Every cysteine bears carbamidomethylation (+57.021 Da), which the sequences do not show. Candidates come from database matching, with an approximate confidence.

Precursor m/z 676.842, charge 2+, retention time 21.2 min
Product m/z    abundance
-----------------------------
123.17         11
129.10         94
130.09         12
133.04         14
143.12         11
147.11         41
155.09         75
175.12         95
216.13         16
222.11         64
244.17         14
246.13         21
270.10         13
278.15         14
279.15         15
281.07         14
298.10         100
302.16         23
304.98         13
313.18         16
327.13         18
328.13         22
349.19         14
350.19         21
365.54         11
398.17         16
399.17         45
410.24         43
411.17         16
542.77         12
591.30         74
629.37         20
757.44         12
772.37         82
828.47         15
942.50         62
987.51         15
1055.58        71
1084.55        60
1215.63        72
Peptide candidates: {"HCINAQGQVAVR": "secure, 99%"}
Matched intensity: 35%
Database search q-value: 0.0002
Protein's organism: Mus musculus
Order taken from the database: G7-V11
Marked peaks:
immonium C(cam)	133.04
y1	175.12
a2	270.10
b2	298.10
b3	411.17
y6	629.37
y7	757.44
y8	828.47
y9	942.50
y10	1055.58
y11	1215.63

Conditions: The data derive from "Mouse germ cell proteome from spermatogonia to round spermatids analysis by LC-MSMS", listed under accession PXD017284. The sample under study is from Mus musculus. Sample details: material: male germ cells; fraction: fraction 3. Protease used: trypsin. Measured on Q Exactive HF (HCD).